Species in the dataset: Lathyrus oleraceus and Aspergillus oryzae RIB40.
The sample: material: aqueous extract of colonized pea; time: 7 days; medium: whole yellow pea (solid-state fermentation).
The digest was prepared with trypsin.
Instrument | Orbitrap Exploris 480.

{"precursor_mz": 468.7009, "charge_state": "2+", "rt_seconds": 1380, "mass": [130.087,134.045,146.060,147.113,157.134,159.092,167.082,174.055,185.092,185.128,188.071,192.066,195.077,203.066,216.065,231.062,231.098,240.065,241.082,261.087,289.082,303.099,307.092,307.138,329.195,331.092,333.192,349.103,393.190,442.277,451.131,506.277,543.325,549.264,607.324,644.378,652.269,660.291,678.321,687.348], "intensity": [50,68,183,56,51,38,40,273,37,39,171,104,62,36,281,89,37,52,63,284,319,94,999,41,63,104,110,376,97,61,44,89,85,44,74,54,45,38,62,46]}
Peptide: EEETDWK
Confidence in the match: 75%
Neutral mass: 935.387 Da
Explained peaks:
- 147.113: y1 +K
- 333.192: y2 +W
- 549.264: y4 +TD
- 678.321: y5 +E
- 130.087: y1-17
- 660.291: y5-18
- 241.082: b2-18
- 231.098: a2
- 159.092: imm. W